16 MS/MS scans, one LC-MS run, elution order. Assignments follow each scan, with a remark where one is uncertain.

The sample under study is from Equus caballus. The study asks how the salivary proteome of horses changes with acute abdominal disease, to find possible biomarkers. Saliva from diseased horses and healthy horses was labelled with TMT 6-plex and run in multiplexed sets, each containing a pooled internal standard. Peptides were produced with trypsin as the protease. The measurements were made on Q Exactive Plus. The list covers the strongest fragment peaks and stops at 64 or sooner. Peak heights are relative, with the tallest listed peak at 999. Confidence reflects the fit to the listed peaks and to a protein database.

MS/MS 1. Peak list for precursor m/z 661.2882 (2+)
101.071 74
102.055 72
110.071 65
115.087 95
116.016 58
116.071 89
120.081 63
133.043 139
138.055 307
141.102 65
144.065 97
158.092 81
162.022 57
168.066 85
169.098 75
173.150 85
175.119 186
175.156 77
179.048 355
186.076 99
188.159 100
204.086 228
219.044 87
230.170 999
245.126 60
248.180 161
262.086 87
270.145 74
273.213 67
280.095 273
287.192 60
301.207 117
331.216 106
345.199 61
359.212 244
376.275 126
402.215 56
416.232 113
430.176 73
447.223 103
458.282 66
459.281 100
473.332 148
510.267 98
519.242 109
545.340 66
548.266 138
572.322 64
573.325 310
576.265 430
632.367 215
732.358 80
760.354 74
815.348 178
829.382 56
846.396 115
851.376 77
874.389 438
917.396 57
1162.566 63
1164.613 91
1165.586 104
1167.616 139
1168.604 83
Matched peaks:
y(1)+ 179.048
y(2)+ 280.095
b(1)+ 359.212
b(2)+ 519.242
b(3)+ 576.265
b(5)+ 760.354
b(6)+ 874.389
y(2)-H2O+ 262.086
y(4)-H2O+ 430.176
a(1)+ 331.216
a(3)+ 548.266
a(5)+ 732.358
a(6)+ 846.396
PAT internal 270.145
imm E 102.055
imm C(cam) 133.043
tag ion 230.170
First choice: (tmt)-EC(cam)GPSNPATC(cam) (very strong, 99%)
Modifications: a TMT 6/10/11-plex tag on the N-terminus, carbamidomethylation on C2 and carbamidomethylation on C10
Protein's organism: Equus caballus
Cleavage: one end was not made by the enzyme
Order taken from the database: P4-S5, P7-A8

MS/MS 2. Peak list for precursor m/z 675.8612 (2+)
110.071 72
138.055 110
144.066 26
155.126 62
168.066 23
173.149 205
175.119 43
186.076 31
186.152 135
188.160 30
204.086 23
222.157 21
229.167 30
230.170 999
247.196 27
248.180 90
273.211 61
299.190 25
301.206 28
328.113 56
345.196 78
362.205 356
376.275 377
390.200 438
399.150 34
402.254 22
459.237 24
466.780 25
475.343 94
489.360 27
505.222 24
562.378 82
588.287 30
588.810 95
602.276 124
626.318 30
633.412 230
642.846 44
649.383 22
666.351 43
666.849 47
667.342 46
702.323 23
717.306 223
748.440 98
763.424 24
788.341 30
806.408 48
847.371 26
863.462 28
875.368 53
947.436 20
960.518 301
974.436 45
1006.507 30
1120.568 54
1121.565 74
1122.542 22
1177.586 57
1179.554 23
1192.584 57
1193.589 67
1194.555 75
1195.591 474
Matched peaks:
y(1)+ 376.275
y(2)+ 489.360
y(3)+ 649.383
y(4)+ 763.424
y(6)+ 1006.507
b(1)+ 345.196
b(2)+ 459.237
b(3)+ 588.287
b(4)+ 702.323
prec-H2O++ 666.849
prec-NH3++ 667.342
tag ion 230.170
First choice: (tmt)-DNENC(cam)LK(tmt) (moderate, 80%); else something unlisted (very weak, 20%)

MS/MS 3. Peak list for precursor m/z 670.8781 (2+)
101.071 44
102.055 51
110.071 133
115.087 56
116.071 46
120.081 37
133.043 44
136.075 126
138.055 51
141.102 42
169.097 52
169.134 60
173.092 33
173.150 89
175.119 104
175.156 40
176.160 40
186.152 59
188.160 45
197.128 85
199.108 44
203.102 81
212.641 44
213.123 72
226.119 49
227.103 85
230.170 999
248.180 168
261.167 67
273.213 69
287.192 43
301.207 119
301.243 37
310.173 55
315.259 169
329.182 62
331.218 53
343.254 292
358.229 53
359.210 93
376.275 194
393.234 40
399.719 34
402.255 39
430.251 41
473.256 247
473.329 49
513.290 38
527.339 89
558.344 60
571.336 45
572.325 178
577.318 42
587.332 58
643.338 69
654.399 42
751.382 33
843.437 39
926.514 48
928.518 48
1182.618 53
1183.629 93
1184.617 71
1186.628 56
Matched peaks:
y(1)+ 376.275
b(1)+ 359.210
b(2)+ 430.251
b(3)+ 577.318
b(5)+ 751.382
a(1)+ 331.218
a(2)+ 402.255
imm E 102.055
imm F 120.081
tag ion 230.170
First choice: (tmt)-EAFSSVDK(tmt) (weak, 60%); else something unlisted (weak, 40%)

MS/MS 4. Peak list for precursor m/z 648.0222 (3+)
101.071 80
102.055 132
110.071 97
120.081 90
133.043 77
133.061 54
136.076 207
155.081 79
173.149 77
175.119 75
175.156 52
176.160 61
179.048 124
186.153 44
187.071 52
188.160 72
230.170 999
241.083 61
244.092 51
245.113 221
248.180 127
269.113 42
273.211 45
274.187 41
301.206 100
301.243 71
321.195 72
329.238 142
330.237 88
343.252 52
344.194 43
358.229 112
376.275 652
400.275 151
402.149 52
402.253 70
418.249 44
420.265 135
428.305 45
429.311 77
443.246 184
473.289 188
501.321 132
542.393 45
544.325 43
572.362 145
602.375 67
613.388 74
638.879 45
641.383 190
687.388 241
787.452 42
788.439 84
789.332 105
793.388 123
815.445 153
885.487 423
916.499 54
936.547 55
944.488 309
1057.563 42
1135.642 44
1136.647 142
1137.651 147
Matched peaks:
y(2)+ 245.113
y(3)+ 602.375
y(5)+ 788.439
y(6)+ 885.487
y(6)++ 443.246
b(1)+ 301.206
b(2)+ 400.275
b(3)+ 501.321
b(4)+ 572.362
b(5)+ 687.388
b(6)+ 815.445
b(7)+ 944.488
b(8)+ 1057.563
a(1)+ 273.211
a(6)+ 787.452
a(7)+ 916.499
GEK(tmt) internal 544.325
PGEK(tmt) internal 641.383
imm Q 101.071
imm E 102.055
tag ion 230.170
First choice: (tmt)-AVTADQEIPGEK(tmt)PE (very strong, 99%)
Modifications: a TMT 6/10/11-plex tag on the N-terminus and a TMT 6/10/11-plex tag on K12
Protein's organism: Equus caballus
Cleavage: one end was not made by the enzyme
Order taken from the database: G10-E11, P13-E14

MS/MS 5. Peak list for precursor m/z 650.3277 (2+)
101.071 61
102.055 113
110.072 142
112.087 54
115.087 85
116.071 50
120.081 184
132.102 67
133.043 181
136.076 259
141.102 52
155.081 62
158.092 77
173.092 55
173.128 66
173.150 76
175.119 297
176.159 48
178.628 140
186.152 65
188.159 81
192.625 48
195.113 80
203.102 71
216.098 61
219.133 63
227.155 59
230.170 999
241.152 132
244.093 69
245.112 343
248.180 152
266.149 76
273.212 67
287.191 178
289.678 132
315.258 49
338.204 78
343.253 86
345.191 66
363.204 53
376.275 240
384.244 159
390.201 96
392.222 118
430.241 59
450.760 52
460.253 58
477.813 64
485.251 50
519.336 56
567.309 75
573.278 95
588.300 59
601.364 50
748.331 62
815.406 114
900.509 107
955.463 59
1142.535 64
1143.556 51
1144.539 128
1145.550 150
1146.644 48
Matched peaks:
y(1)+ 175.119
y(3)+ 485.251
y(7)+ 955.463
b(1)+ 345.191
b(3)+ 573.278
b(5)+ 815.406
y(1)-NH3+ 158.092
imm E 102.055
imm R-NH3 112.087
imm F 120.081
imm Y 136.076
tag ion 230.170
First choice: (tmt)-DNNLEYFR (very weak, 30%); else something unlisted (moderate, 70%)

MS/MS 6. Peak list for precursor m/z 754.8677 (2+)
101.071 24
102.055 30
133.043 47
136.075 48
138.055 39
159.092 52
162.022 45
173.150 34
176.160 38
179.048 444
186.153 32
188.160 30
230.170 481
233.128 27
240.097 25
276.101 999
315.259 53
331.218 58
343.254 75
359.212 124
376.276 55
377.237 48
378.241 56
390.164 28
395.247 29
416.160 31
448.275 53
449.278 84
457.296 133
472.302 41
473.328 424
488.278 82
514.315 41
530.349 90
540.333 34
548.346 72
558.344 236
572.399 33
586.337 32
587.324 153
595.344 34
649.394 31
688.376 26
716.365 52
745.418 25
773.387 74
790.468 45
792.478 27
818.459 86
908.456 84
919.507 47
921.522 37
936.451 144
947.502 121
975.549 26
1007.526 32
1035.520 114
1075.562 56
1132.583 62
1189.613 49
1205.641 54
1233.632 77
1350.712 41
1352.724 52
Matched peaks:
y(1)+ 179.048
y(2)+ 276.101
b(1)+ 343.254
b(2)+ 457.296
b(3)+ 558.344
b(5)+ 818.459
b(6)+ 947.502
b(7)+ 1075.562
b(8)+ 1132.583
b(9)+ 1233.632
y(4)-H2O+ 416.160
b(3)-H2O+ 540.333
a(1)+ 315.259
a(3)+ 530.349
a(5)+ 790.468
a(6)+ 919.507
a(9)+ 1205.641
PYE internal 390.164
imm Q 101.071
imm E 102.055
imm C(cam) 133.043
imm Y 136.075
tag ion 230.170
First choice: (tmt)-INTPYEQGTPC(cam) (very strong, 99%)
Modifications: a TMT 6/10/11-plex tag on the N-terminus and carbamidomethylation on C11
Cleavage: one end was not made by the enzyme
Order taken from the database: P4-Y5

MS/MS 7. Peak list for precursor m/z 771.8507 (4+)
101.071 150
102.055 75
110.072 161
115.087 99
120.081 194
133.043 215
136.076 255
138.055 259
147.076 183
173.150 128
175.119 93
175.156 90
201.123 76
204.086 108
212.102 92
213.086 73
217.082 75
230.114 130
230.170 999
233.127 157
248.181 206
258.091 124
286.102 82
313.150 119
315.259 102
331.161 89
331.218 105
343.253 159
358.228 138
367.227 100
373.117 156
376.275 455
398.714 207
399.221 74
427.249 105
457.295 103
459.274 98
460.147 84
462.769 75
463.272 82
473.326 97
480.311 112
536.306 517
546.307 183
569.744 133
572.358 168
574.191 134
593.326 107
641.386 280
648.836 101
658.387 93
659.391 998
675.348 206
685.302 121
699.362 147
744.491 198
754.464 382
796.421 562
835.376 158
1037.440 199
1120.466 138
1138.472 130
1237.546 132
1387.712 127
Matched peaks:
y(1)+ 376.275
y(2)+ 536.306
y(3)+ 699.362
y(4)+ 796.421
y(4)++ 398.714
y(9)++ 685.302
b(1)+ 331.218
b(3)+ 546.307
b(4)+ 675.348
b(5)+ 835.376
b(7)+ 1037.440
b(8)+ 1138.472
b(9)+ 1237.546
b(8)-H2O+ 1120.466
TQT-H2O internal 313.150
TQT internal 331.161
PC(cam)D internal 373.117
PC(cam)DS internal 460.147
PC(cam)DSN internal 574.191
imm Q 101.071
imm E 102.055
imm F 120.081
imm C(cam) 133.043
imm Y 136.076
tag ion 230.170
First choice: (tmt)-TSQEC(cam)SDTVTQTFPC(cam)DSNPYC(cam)K(tmt) via the M+1 peak (very strong, 98%)
Modifications: a TMT 6/10/11-plex tag on the N-terminus, carbamidomethylation on C5, carbamidomethylation on C15, carbamidomethylation on C21 and a TMT 6/10/11-plex tag on K22
Protein's organism: Equus caballus
Order taken from the database: S2-Q3, S6-D7, T10-F13, P14-N18

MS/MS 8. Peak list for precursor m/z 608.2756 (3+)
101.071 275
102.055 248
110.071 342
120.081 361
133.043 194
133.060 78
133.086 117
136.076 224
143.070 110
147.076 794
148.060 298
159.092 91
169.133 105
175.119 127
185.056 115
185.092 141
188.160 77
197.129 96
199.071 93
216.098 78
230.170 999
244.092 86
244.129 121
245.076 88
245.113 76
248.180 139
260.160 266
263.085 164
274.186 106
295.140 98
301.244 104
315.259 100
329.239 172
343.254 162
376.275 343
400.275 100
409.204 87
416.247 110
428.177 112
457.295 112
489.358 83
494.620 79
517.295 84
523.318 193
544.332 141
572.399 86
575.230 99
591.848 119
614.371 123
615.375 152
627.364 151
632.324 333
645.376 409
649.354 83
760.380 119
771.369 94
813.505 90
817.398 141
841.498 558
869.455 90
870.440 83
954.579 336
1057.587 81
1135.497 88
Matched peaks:
y(1)+ 148.060
y(2)+ 263.085
y(5)+ 575.230
b(1)+ 416.247
b(2)+ 517.295
b(3)+ 632.324
b(4)+ 760.380
b(5)+ 817.398
b(8)+ 1135.497
y(2)-H2O+ 245.076
imm Q 101.071
imm E 102.055
imm C(cam) 133.043
imm W 159.092
tag ion 230.170
First choice: (tmt)-WTDQGC(cam)SALPSQDE (strong, 90%)
Modifications: a TMT 6/10/11-plex tag on the N-terminus and carbamidomethylation on C6
Protein's organism: Equus caballus
Cleavage: one end was not made by the enzyme
Order taken from the database: C6-A8, P10-Q12

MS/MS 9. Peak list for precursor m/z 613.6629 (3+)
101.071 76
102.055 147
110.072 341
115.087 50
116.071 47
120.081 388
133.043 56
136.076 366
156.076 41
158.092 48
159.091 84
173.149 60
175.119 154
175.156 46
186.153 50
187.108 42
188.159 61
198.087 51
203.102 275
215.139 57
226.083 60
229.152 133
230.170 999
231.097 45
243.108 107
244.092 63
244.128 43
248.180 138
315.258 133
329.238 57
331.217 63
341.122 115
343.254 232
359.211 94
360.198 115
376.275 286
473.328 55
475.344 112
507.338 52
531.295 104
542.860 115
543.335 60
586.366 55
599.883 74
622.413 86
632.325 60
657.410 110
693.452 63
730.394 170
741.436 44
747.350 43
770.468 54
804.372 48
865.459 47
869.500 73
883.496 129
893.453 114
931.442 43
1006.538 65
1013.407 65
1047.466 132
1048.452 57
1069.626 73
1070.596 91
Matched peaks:
y(1)+ 376.275
y(2)+ 475.344
y(3)+ 622.413
y(4)+ 693.452
b(3)+ 632.325
b(4)+ 747.350
b(5)+ 804.372
b(8)+ 1047.466
imm E 102.055
imm F 120.081
imm C(cam) 133.043
tag ion 230.170
First choice: (tmt)-C(cam)LEN(deam)GAGDVAFVK(tmt) (strong, 90%)
Modifications: a TMT 6/10/11-plex tag on the N-terminus, carbamidomethylation on C1, deamidation on N4 and a TMT 6/10/11-plex tag on K13
Protein's organism: Equus caballus
Order taken from the database: C1-E3, A6-D8

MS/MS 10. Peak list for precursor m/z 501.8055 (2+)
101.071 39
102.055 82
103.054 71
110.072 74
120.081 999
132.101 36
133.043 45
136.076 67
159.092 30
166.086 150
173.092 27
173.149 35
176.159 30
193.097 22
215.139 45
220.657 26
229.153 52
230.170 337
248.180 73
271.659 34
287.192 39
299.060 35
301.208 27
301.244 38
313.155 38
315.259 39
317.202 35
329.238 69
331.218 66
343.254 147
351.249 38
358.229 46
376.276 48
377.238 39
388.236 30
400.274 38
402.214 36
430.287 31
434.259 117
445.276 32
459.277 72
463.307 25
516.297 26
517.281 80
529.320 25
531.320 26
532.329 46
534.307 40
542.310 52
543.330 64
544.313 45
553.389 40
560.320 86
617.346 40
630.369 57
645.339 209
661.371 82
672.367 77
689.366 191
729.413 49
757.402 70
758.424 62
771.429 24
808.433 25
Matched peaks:
y(1)+ 132.101
b(1)+ 301.208
b(2)+ 388.236
b(3)+ 517.281
b(4)+ 645.339
b(5)+ 758.424
a(4)+ 617.346
imm Q 101.071
imm E 102.055
tag ion 230.170
First choice: (tmt)-ASEQILL (moderate, 65%); else something unlisted (very weak, 35%)

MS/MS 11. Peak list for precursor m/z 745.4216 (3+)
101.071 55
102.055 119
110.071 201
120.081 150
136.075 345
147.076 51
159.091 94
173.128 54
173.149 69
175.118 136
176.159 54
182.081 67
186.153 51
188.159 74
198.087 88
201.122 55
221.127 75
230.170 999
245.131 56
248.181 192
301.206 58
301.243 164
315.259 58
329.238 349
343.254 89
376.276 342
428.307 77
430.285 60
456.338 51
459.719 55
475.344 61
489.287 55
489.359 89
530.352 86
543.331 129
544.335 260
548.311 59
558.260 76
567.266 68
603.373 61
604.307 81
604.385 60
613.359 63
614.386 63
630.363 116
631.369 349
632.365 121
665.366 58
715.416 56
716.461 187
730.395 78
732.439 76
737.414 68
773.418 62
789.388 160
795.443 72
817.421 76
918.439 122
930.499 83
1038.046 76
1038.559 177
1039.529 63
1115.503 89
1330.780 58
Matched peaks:
y(1)+ 175.118
b(1)+ 329.238
b(2)+ 430.285
b(5)+ 773.418
a(1)+ 301.243
imm E 102.055
imm W 159.091
tag ion 230.170
First choice: (tmt)-VTVEDK(tmt)DLINTANWR via the M+2 peak (weak, 45%); else something unlisted (weak, 55%)

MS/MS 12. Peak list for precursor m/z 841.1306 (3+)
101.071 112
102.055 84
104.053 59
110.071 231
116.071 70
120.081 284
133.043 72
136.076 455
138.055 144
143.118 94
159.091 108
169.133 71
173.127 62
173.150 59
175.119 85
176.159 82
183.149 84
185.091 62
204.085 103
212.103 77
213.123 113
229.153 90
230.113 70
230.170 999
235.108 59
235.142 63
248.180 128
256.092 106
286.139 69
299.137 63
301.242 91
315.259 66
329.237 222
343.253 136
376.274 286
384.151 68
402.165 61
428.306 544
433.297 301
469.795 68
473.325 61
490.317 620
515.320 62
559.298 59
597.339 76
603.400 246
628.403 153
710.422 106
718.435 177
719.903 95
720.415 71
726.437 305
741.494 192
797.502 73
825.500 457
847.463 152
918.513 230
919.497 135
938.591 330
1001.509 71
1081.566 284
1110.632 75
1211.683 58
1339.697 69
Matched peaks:
y(1)+ 376.274
y(2)+ 433.297
y(3)+ 490.317
y(4)+ 603.400
y(5)+ 718.435
y(6)+ 847.463
y(7)+ 918.513
y(8)+ 1081.566
b(1)+ 329.237
b(2)+ 428.306
b(6)+ 726.437
b(7)+ 825.500
b(8)+ 938.591
b(10)+ 1110.632
b(11)+ 1211.683
a(1)+ 301.242
a(7)+ 797.502
TQ-H2O internal 212.103
TQ internal 230.113
YA internal 235.108
LN(deam)G internal 286.139
imm Q 101.071
imm E 102.055
imm Y 136.076
tag ion 230.170
First choice: (tmt)-VVPGSGVLN(deam)GTQVYAEDLGGK(tmt) via the M+2 peak (strong, 90%)
Modifications: a TMT 6/10/11-plex tag on the N-terminus, deamidation on N9 and a TMT 6/10/11-plex tag on K21
Protein's organism: Equus caballus
Order taken from the database: P3-G6, N9-G10, Q12-V13

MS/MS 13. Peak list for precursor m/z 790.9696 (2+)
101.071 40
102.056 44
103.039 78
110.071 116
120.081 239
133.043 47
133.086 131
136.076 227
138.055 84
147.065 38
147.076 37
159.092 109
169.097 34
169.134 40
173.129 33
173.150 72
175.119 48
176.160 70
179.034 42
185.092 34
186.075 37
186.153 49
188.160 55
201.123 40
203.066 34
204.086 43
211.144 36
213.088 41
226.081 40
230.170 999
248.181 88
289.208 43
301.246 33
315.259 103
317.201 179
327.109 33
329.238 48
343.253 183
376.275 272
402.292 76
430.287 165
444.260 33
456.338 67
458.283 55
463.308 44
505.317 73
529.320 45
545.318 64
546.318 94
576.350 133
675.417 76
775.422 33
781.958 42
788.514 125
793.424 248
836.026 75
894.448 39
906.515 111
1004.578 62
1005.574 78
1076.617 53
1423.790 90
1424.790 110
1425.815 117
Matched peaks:
y(1)+ 376.275
y(2)+ 505.317
y(3)+ 576.350
y(4)+ 675.417
y(5)+ 788.514
y(7)+ 1004.578
b(1)+ 317.201
b(2)+ 430.287
b(5)+ 793.424
b(6)+ 906.515
b(7)+ 1005.574
b(8)+ 1076.617
b(5)-H2O+ 775.422
a(1)+ 289.208
a(2)+ 402.292
prec-H2O++ 781.958
imm E 102.056
imm F 120.081
tag ion 230.170
First choice: (tmt)-SLFTDLVAEK(tmt) (very strong, 99%)
Modifications: a TMT 6/10/11-plex tag on the N-terminus and a TMT 6/10/11-plex tag on K10
Protein's organism: Equus caballus
Order taken from the database: T4-D5

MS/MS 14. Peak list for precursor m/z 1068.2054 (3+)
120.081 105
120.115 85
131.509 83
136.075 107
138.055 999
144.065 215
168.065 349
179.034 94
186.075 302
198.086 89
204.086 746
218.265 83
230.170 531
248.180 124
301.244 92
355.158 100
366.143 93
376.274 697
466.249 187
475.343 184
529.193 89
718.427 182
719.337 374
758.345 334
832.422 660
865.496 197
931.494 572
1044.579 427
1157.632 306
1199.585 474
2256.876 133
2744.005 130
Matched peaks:
y(1)+ 376.274
y(2)+ 475.343
y(4)+ 718.427
y(5)+ 865.496
y(8)+ 1199.585
b(5)+ 719.337
b(6)+ 832.422
b(7)+ 931.494
b(8)+ 1044.579
imm F 120.081
tag ion 230.170
First choice: (tmt)-TDGSEIVLLTDGEDNTISSC(cam)FNEVK(tmt) via the M+1 peak (strong, 90%)
Modifications: a TMT 6/10/11-plex tag on the N-terminus, carbamidomethylation on C20 and a TMT 6/10/11-plex tag on K25
Order taken from the database: T1-E5, L9-I17, S18-C20, N22-E23

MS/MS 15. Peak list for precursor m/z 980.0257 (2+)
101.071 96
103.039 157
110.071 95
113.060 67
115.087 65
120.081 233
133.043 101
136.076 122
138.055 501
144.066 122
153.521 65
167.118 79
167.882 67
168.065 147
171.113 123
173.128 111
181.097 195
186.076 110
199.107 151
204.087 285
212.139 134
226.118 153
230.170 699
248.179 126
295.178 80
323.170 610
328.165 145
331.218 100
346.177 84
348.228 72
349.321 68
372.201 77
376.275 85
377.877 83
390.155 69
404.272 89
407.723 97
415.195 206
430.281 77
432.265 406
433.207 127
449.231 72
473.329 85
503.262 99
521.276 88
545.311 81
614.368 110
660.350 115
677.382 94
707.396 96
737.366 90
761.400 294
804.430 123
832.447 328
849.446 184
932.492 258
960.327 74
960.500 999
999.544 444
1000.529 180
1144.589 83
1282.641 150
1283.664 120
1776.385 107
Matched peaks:
y(6)+ 677.382
y(9)+ 999.544
b(1)+ 331.218
b(2)+ 432.265
b(4)+ 660.350
b(5)+ 761.400
b(6)+ 832.447
b(7)+ 960.500
b(10)+ 1282.641
a(2)+ 404.272
QPP internal 323.170
PTFS internal 433.207
imm Q 101.071
imm F 120.081
tag ion 230.170
First choice: (tmt)-TTPMTAQPPQPTFSLL (moderate, 65%); else something unlisted (very weak, 35%)

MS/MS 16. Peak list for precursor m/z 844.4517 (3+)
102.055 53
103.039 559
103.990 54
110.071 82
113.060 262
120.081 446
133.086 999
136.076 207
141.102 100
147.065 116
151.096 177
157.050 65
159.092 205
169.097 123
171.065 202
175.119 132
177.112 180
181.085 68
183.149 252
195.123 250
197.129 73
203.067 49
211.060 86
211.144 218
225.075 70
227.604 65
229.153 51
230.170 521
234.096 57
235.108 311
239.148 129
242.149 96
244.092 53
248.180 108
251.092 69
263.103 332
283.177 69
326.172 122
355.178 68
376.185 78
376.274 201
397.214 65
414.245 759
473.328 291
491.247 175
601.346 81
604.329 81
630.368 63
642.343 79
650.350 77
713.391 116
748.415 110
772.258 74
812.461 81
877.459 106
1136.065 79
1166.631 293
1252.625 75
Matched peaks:
y(1)+ 175.119
y(4)+ 414.245
y(7)+ 713.391
y(8)+ 812.461
y(11)+ 1166.631
b(2)+ 263.103
b(3)+ 376.185
b(8)+ 1252.625
y(4)-NH3+ 397.214
a(2)+ 235.108
LDP internal 326.172
PAW internal 355.178
NK(tmt)E internal 601.346
EFNK(tmt) internal 748.415
imm E 102.055
imm F 120.081
imm W 159.092
tag ion 230.170
First choice: DFIEFNK(tmt)EIPAWVALDPAAR (moderate, 75%); else something unlisted (very weak, 25%)